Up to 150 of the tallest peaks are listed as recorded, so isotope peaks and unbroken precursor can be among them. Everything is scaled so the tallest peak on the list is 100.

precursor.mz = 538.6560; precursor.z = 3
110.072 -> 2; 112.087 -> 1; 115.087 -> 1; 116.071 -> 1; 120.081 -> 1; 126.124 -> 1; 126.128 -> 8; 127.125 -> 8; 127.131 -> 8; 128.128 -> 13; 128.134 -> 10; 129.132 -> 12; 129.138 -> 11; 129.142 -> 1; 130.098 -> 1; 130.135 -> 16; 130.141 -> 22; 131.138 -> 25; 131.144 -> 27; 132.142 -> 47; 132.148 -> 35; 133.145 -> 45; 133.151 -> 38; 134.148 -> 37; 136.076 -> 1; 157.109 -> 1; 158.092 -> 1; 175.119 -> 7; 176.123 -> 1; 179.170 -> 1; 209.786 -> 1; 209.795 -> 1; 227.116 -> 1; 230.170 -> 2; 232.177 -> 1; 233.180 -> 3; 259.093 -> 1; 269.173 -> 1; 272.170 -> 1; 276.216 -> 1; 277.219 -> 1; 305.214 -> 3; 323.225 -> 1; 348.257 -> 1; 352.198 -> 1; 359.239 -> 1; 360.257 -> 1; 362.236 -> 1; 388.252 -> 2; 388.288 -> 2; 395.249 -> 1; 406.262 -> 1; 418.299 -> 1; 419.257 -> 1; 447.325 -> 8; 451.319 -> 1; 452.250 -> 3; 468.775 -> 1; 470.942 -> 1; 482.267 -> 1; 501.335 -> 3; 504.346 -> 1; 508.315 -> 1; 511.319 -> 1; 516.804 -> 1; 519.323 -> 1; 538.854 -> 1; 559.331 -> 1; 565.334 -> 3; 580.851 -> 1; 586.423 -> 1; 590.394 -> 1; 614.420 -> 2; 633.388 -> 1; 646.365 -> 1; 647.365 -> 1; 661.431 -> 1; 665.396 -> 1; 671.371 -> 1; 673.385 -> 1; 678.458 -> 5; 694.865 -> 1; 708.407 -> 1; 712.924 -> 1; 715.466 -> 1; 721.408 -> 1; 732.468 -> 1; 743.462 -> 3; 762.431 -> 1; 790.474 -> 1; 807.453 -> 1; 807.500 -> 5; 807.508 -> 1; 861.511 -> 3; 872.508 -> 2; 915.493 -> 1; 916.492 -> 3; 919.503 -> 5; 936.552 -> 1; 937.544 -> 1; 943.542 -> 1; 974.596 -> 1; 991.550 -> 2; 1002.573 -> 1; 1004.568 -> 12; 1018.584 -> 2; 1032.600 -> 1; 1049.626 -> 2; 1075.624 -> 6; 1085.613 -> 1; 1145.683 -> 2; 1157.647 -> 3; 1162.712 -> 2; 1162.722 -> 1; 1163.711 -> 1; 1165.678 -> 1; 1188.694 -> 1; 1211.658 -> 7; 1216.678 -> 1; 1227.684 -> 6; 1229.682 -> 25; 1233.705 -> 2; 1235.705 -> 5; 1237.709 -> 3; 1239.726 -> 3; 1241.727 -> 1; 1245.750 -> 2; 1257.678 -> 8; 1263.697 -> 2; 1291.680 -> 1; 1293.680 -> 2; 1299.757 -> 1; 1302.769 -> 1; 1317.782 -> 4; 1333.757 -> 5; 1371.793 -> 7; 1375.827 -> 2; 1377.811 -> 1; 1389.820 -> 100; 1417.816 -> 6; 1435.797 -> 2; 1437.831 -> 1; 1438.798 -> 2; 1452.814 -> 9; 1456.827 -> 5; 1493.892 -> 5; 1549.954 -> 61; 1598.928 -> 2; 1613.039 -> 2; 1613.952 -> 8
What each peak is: 112.087 [Imm-R-NH3] | 126.124 [tag reporter] | 126.128 [tag reporter] | 127.125 [tag reporter] | 127.131 [tag reporter] | 128.128 [tag reporter] | 128.134 [tag reporter] | 129.132 [tag reporter] | 129.138 [tag reporter] | 129.142 [tag reporter] | 130.135 [tag reporter] | 130.141 [tag reporter] | 131.138 [tag reporter] | 131.144 [tag reporter] | 132.142 [tag reporter] | 132.148 [tag reporter] | 133.145 [tag reporter] | 133.151 [tag reporter] | 134.148 [tag reporter] | 157.109 [y1-H2O] | 158.092 [y1-NH3] | 175.119 [y1] | 176.123 [y1 isotope] | 305.214 [whole tag] | 395.249 [y4-H2O^2] | 452.250 [b1] | 468.775 [y5^2] | 501.335 [b2-CH4SO] | 516.804 [y6-NH3^2] | 565.334 [b2] | 590.394 [y2-NH3] | 614.420 [b3-CH4SO] | 661.431 [y3-NH3] | 678.458 [y3] | 743.462 [b4-CH4SO] | 790.474 [y4-NH3] | 807.453 [b4] | 807.500 [y4] | 872.508 [b5-CH4SO] | 936.552 [y5] | 943.542 [b6-CH4SO] | 1032.600 [y6-NH3] | 1049.626 [y6] | 1145.683 [y7-NH3] | 1162.712 [y7] | 1163.711 [y7 isotope] | 1613.952 [p]
Putative peptide: [TMTpro]-M[Oxidation]IIEEAK[TMTpro]R - probable, 90%
Mods: a TMTpro tag on the N-terminus, oxidation on M1 and a TMTpro tag on K7; Molecular formula: C58[13C]14H126N14[15N]4O20S; Calculated mass: 1612.9468 Da; Precursor mass error: -0.4 ppm; Backbone bonds with an ion: 6 of 7; Taxon: Python bivittatus; Observed mass: 1612.946 Da

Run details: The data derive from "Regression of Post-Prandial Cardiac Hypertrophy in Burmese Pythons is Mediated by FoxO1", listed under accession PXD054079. Biological source: Python bivittatus. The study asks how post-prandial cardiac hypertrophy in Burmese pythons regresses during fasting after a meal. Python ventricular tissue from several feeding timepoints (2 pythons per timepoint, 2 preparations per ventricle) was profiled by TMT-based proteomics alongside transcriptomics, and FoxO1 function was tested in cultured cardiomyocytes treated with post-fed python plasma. Sample conditions: material: heart ventricle tissue; mixed: pooled feeding timepoints (TMT multiplex). Digestion of the proteins employed trypsin. Spectra from Q Exactive HF-X. Fragment peaks have been charge-reduced to 1+ wherever their charge could be determined.